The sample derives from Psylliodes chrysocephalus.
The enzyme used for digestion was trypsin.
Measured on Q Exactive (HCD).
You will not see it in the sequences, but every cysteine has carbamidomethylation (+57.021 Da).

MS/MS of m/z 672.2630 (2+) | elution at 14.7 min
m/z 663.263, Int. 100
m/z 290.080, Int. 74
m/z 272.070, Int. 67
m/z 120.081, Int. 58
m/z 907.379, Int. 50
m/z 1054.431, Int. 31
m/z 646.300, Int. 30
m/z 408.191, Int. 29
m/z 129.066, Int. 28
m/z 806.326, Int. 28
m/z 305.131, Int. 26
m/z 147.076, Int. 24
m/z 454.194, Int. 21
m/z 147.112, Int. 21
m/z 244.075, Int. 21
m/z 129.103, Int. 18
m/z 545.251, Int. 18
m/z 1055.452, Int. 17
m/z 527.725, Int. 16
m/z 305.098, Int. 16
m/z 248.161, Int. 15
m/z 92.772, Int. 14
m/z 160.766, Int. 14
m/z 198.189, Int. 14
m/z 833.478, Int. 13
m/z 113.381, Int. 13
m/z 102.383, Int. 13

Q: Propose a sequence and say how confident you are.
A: ECFTCTHCTK
Confidence in the match: very high, 99%
Not ruled out: nothing close

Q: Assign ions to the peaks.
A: F immonium at 120.081 | y1-H2O at 129.103 | y1 at 147.112 | y2 at 248.161 | b2-H2O at 272.070 | b2 at 290.080 | y3 at 408.191 | y7^2+ at 454.194 | y8^2+ at 527.725 | y4 at 545.251 | y5 at 646.300 | precursor-H2O^2+ at 663.263 | y6 at 806.326 | y7 at 907.379 | y8 at 1054.431